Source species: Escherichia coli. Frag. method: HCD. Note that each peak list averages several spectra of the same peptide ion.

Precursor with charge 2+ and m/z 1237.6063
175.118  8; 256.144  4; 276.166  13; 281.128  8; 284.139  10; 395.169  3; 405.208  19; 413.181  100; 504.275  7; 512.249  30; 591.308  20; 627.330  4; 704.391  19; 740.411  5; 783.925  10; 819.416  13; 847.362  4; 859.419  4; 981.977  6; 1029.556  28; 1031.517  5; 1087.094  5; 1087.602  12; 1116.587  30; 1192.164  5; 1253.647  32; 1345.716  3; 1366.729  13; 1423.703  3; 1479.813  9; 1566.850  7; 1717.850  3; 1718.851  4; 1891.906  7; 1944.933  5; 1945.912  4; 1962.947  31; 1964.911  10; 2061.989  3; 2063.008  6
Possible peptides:
- DLWVASSC(mmts)SLLHSPIDLSVETR | 99%
Modified residues: methylthio (MMTS) blocking on C8 | Matched intensity: 46% | Bond coverage: 13 of 21 | Protein match: 5-methyltetrahydropteroyltriglutamate--homocysteine methyltransferase (metE, P25665) | Protein positions: 316-337 | Organism: Escherichia coli | Stretches of unproven order: D1-C8, P14-I15
Fragment annotation: 175.118 -> y1 | 276.166 -> y2 | 405.208 -> y3 | 504.275 -> y4 | 591.308 -> y5 | 627.330 -> y11 2+ | 704.391 -> y6 | 740.411 -> y13 2+ | 783.925 -> y14 2+ | 819.416 -> y7 | 1029.556 -> y9 | 1116.587 -> y10 | 1253.647 -> y11 | 1366.729 -> y12 | 1479.813 -> y13 | 1566.850 -> y14